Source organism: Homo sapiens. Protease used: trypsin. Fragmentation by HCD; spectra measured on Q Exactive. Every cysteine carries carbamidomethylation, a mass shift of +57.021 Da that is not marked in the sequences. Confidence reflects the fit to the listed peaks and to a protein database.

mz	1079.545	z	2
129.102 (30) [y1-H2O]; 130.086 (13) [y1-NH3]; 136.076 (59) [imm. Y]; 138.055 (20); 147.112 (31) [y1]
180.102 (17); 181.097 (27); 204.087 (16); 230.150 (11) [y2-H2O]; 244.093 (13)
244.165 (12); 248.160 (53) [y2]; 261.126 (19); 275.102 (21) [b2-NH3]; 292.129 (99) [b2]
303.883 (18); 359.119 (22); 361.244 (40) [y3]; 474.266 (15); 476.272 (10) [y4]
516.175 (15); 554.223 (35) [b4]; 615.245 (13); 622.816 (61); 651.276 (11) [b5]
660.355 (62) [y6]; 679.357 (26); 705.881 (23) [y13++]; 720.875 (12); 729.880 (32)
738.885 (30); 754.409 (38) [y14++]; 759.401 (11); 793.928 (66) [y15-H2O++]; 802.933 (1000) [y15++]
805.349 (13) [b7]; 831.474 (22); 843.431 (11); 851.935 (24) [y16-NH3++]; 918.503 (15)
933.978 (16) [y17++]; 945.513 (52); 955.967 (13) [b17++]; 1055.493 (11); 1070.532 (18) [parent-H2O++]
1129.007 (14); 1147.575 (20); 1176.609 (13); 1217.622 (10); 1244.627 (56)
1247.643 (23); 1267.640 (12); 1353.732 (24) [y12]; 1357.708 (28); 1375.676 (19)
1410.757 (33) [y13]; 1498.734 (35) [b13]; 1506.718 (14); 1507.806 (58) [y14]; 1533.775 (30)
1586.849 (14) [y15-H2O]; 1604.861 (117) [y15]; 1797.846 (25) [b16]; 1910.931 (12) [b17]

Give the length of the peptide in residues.
19 residues long.

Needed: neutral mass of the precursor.
2157.075 Da, which is the difference m/z − 1.00728 multiplied by 2.

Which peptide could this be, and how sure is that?
YQFDPPGPPTRLEPSDITK [very high]

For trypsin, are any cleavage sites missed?
Yes, 1: after R11.

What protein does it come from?
Titin (TTN, Q8WZ42), residues 14805 to 14823.

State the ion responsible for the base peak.
The identity of the m/z 802.933 peak is y15++: the last 15 residues (PPGPPTRLEPSDITK), charge 2+.

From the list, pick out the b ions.
b2, b4, b5, b7, b13, b16 and b17.